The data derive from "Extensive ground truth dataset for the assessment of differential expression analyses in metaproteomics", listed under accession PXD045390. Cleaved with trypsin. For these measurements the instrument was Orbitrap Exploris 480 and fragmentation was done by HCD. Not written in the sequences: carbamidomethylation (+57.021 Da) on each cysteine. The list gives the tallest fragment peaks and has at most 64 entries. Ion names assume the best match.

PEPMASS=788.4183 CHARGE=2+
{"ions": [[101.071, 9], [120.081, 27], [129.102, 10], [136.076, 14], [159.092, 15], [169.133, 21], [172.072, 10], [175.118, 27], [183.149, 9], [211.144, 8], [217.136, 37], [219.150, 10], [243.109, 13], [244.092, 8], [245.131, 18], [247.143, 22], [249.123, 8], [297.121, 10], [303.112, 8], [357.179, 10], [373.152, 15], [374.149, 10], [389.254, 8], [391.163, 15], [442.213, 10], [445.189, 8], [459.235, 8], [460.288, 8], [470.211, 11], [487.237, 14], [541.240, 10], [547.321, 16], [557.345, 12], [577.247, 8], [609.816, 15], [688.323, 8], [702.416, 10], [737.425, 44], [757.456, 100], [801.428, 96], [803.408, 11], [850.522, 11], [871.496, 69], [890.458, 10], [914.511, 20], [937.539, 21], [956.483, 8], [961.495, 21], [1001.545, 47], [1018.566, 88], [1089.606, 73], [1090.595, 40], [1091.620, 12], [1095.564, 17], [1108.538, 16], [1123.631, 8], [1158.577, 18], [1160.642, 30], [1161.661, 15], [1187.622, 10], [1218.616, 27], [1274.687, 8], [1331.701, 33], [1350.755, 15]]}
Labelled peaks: 175.118 y1, 389.254 y3, 460.288 y4, 547.321 y5, 757.456 y7, 871.496 y8, 1018.566 y9, 1089.606 y10, 1160.642 y11, 1274.687 y12, 1331.701 y13, 245.131 b2, 487.237 b5, 1001.545 y9-17, 470.211 b5-17, 541.240 b6-17, 688.323 b7-17, 217.136 a2, 459.235 a5, 172.072 GN internal, 183.149 PI-28 internal, 211.144 PI internal, 243.109 GNA internal, 303.112 MGN internal, 374.149 MGNA internal, 120.081 imm. F
Interpretation: LMGNAAFNPISALTR - confident, 99%
Mods: none | Chemical formula: C69H114N20O20S | Theoretical neutral mass: 1574.8239 Da | Intensity explained: 52% | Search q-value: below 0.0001 | Neutral mass: 1574.822 Da | Residues the ladder does not order: L1-M2, P9-I10, L13-T14
Likely interfering peptide: EFNWSLPM[Oxidation]PTIAR (2+), giving 391.163 b3, 801.428 y7, 914.511 y8, 1187.622 y10